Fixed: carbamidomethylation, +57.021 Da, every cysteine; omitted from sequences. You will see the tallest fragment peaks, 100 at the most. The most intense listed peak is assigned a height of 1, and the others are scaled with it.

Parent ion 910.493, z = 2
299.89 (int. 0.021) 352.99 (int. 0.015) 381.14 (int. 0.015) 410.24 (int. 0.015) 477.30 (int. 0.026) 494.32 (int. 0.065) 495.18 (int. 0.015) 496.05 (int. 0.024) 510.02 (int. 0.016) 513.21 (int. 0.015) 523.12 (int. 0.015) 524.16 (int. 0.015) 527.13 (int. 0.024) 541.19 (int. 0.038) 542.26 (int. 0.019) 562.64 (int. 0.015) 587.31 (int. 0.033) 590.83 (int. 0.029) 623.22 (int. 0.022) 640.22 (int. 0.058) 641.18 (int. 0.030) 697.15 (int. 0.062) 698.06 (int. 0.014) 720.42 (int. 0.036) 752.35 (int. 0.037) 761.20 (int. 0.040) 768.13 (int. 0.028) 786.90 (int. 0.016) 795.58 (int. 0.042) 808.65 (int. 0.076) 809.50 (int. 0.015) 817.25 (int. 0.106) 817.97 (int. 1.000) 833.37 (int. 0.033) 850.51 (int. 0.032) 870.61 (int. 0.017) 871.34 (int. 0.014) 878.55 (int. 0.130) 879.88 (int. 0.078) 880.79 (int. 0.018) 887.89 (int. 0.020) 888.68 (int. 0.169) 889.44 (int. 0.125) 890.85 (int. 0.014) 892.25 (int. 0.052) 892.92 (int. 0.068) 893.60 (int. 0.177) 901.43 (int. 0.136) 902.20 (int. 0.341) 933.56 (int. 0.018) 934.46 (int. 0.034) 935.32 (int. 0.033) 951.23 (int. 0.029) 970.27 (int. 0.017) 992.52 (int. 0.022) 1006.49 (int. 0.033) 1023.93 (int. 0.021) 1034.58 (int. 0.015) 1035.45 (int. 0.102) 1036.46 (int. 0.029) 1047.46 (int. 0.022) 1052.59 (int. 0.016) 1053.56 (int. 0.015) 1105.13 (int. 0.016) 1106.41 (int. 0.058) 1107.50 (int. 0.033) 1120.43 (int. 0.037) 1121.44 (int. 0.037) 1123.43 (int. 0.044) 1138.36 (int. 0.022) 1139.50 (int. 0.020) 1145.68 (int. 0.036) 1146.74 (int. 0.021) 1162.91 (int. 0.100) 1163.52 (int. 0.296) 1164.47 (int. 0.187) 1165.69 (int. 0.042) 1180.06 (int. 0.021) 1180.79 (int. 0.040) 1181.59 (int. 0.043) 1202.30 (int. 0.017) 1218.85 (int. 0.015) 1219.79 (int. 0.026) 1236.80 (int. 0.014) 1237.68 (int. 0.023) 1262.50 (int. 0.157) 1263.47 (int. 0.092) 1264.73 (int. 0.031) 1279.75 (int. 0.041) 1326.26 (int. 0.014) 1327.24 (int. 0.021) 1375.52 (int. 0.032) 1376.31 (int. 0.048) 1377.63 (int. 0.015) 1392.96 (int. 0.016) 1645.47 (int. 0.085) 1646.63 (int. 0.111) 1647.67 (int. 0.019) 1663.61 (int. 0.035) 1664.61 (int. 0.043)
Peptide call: GELQLVGATTLNEYRR, 99%
Chemical formula: C78H130N24O26; Theoretical neutral mass: 1818.9588 Da; Share of listed intensity explained: 38%; Bonds covered: 9 of 15; Protein's organism: Trichococcus patagoniensis
Peak labels:
- y(3), 494.32
- y(7), 951.23
- y(9), 1123.43
- y(10)^2, 590.83
- y(14)^2, 817.25
- b(3), 299.89
- b(5), 541.19
- b(6), 640.22
- b(7), 697.15
- b(8), 768.13
- b(15), 1645.47
- y(6)-17, 833.37
- y(7)-17, 934.46
- y(8)-17, 1035.45
- y(9)-17, 1106.41
- y(10)-17, 1163.52
- y(11)-17, 1262.50
- y(12)-17, 1375.52
- precursor-18^2, 901.43
- precursor-17^2, 902.20
- y(3) 13C, 495.18
- b(6) 13C, 641.18
- b(7) 13C, 698.06
- y(8)-17 13C, 1036.46
- y(9)-17 13C, 1107.50
- y(10)-17 13C, 1164.47
- y(11)-17 13C, 1263.47

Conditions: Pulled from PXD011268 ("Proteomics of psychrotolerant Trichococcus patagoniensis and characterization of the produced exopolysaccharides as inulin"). Sample organism: Trichococcus patagoniensis. The digesting enzyme was trypsin. The measurements used LTQ Orbitrap as the mass spectrometer and CID for fragmentation. MS2 resolution: low (0.5 m/z tolerance).